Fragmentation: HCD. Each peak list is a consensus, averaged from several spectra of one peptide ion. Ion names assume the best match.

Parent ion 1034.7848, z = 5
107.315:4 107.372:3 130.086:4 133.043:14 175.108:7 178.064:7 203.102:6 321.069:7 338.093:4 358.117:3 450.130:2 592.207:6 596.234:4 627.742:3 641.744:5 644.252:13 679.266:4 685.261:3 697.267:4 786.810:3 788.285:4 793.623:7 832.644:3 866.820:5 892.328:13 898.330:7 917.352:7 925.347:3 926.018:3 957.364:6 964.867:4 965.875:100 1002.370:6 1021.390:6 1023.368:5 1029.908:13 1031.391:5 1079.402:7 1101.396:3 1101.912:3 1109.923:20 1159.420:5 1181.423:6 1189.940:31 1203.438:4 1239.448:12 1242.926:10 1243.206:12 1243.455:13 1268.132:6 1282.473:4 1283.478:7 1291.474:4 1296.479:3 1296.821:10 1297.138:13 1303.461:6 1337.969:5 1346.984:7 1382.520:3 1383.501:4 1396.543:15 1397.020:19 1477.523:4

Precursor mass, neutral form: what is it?
Applying (m/z − 1.00728) × 5 yields 5168.888 Da.

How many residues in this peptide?
Residue count: 40.

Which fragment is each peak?
596.234: y4, 697.267: y5 +T, 786.810: y12 2+, 866.820: y13 2+ +C[Carbamidomethyl], 917.352: y14 2+ +T, 965.875: y15 2+ +P, 644.252: y15 3+, 1029.908: y16 2+ +Q, 1109.923: y17 2+ +C[Carbamidomethyl], 1189.940: y18 2+ +C[Carbamidomethyl], 793.623: y18 3+, 1296.821: y30 3+, 203.102: b2 +TT, 679.266: b5 +C[Carbamidomethyl]C[Carbamidomethyl]R, 1023.368: b8 +PSC[Carbamidomethyl], 592.207: b9 2+ +C[Carbamidomethyl], 1282.473: b10 +V, 641.744: b10 2+, 685.261: b11 2+ +S, 1079.402: b17 2+, 1159.420: b18 2+ +C[Carbamidomethyl], 1239.448: b19 2+ +C[Carbamidomethyl], 1303.461: b20 2+ +Q, 1346.984: b21 2+ +S, 898.330: b21 3+, 1396.543: b22 2+ +V, 957.364: y15-NH3 2+, 1021.390: y16-NH3 2+, 1101.396: y17-NH3 2+, 1181.423: y18-NH3 2+, 1337.969: b21-H2O 2+, 175.108: a2, 1031.391: p-NH3 5+, 321.069: internal C[Carbamidomethyl]C[Carbamidomethyl], 133.043: imm. C(cam), 1101.912: y17-NH3 2+ 13C, 1297.138: y30 3+ 13C

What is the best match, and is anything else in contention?
TTC[Carbamidomethyl]C[Carbamidomethyl]RPSC[Carbamidomethyl]C[Carbamidomethyl]VSSC[Carbamidomethyl]C[Carbamidomethyl]RPQC[Carbamidomethyl]C[Carbamidomethyl]QSVC[Carbamidomethyl]C[Carbamidomethyl]QPTC[Carbamidomethyl]SRPSC[Carbamidomethyl]C[Carbamidomethyl]QTTC[Carbamidomethyl]C[Carbamidomethyl]R, 0.99

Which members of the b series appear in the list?
b2, b5, b8, b9, b10, b11, b17, b18, b19, b20, b21 and b22.

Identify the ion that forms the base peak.
Assignment for m/z 965.875: y15 2+, i.e. the last 15 residues (PTCSRPSCCQTTCCR), charge 2+.

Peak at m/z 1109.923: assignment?
Identity of m/z 1109.923: y17 2+ - the last 17 residues (CQPTCSRPSCCQTTCCR), charge 2+.

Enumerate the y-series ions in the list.
y4, y5, y12, y13, y14, y15, y16, y17, y18 and y30.